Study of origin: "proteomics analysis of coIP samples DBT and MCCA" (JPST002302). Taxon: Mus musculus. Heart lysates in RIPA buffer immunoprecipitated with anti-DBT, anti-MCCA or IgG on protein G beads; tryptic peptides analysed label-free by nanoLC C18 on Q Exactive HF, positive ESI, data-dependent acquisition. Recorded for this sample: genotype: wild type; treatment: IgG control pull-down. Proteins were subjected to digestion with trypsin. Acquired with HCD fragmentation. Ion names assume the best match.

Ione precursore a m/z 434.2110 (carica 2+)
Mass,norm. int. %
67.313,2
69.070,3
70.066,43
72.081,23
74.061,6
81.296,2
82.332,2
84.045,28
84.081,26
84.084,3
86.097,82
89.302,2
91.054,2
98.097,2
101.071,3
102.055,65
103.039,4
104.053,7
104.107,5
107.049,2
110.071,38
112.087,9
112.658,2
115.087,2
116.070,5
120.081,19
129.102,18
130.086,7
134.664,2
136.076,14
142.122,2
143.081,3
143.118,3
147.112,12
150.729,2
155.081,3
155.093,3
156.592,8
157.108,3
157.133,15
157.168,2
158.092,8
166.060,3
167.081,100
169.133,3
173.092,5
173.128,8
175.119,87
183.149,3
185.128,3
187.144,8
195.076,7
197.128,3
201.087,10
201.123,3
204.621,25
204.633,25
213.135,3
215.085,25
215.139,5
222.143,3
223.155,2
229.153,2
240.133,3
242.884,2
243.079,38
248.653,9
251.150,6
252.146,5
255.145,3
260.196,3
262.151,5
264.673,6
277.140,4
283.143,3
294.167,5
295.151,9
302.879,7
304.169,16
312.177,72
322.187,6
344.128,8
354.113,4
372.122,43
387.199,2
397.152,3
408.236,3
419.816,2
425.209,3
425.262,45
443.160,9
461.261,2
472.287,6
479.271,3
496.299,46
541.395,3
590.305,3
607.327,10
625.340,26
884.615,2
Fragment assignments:
  175.119 y(1)
  312.177 y(2)
  425.262 y(3)
  496.299 y(4)
  248.653 y(4)²⁺
  625.340 y(5)
  243.079 b(2)
  372.122 b(3)
  443.160 b(4)
  157.108 y(1)-H2O
  158.092 y(1)-NH3
  294.167 y(2)-H2O
  295.151 y(2)-NH3
  408.236 y(3)-NH3
  479.271 y(4)-NH3
  607.327 y(5)-H2O
  304.169 y(5)-H2O²⁺
  354.113 b(3)-H2O
  84.045 a(1)
  215.085 a(2)
  344.128 a(3)
  425.209 precursor-H2O²⁺
  157.133 internal-AL-CO
  173.092 internal-EA-CO
  185.128 internal-AL
  201.087 internal-EA
  223.155 internal-LH-CO
  251.150 internal-LH
  322.187 internal-ALH
  86.097 imm(L/I)
  101.071 imm(Q)
  102.055 imm(E)
  104.053 imm(M)
  110.071 imm(H)
  112.087 imm(R-NH3)
Proposed sequence: (-17.03)-QMEALHR
Confidence in the match: high, 99%
Modifications: cyclisation to pyroglutamate on the N-terminus | Precursor error: +0.7 ppm | Explained intensity: 60% | Protein match: Small ribosomal subunit protein uS2m (Mrps2, Q924T2) | Location: 263-269 | Taxon: Mus musculus | Observed mass: 866.407 Da | Stretches of unproven order: Q1-M2